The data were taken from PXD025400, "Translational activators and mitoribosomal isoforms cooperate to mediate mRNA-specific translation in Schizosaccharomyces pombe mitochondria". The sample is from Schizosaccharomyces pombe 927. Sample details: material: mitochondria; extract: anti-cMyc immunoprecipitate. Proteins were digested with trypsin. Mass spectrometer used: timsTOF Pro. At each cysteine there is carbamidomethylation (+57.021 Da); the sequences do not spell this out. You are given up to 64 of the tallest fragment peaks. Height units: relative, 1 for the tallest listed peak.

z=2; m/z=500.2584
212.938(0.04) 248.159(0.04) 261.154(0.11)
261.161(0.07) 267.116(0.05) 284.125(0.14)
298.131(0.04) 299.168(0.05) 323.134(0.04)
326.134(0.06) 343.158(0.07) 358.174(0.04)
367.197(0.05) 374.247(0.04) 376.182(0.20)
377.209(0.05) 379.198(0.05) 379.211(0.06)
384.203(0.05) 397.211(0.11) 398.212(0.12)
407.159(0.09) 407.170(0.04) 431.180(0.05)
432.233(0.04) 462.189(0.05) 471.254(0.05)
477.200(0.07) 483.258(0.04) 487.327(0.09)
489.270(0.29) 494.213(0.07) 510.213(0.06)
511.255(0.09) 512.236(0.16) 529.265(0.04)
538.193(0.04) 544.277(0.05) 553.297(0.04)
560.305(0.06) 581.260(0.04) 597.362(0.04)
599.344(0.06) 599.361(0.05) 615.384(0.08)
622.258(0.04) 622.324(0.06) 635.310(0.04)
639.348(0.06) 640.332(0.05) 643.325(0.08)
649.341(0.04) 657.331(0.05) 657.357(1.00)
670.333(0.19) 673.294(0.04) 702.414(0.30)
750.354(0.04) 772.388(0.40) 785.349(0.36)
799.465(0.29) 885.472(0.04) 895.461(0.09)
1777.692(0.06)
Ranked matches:
#1 NLDPAIDNK - confident
Molecular formula: C42H70N12O16
Calculated monoisotopic mass: 998.5033 Da
Error: -1.0 ppm
Share of listed intensity explained: 44%
Protein match: Polyadenylate-binding protein, cytoplasmic and nuclear (pab1, P31209)
Organism: Schizosaccharomyces pombe
Precursor neutral mass: 998.502 Da
Peaks accounted for: y_2 at 261.154, internal DPA at 284.125, b_3-NH3 at 326.134, b_3 at 343.158, y_3-H2O at 358.174, y_3 at 376.182, internal LDPA at 397.211, y_4-H2O at 471.254, a_5 at 483.258, y_4 at 489.270, b_5 at 511.255, y_5 at 560.305, y_6-H2O at 639.348, y_6-NH3 at 640.332, y_6 at 657.357, y_7 at 772.388, y_8 at 885.472